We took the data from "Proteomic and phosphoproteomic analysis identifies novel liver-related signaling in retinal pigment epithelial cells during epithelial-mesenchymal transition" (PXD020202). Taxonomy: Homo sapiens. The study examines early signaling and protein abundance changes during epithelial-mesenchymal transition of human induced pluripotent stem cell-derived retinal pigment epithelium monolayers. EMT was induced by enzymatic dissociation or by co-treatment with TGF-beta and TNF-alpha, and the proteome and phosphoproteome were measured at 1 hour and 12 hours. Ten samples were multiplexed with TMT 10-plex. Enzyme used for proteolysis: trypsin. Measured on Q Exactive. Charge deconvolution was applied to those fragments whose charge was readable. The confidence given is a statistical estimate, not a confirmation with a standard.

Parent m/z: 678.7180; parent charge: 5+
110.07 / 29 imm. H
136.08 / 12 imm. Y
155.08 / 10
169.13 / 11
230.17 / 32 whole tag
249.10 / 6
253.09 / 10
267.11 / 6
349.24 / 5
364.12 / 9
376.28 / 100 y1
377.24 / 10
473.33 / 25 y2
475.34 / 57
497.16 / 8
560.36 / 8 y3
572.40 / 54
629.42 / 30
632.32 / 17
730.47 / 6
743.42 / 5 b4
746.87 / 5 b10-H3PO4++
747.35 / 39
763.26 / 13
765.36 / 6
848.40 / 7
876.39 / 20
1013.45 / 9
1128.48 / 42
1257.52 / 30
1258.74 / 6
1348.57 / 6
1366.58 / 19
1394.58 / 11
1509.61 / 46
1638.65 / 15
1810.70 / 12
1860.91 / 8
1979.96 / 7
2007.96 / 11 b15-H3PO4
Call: (tmt)-IERDS(ph)REHEEPTTSEMAEETYSPK(tmt)
Estimated confidence: 75%
Other candidates: (tmt)-IERDSREHEEPTTS(ph)EMAEETYSPK(tmt) (prob. 5%); something else (prob. 20%)
These differ only in where the modification sits.
Observed mass: 3388.554 Da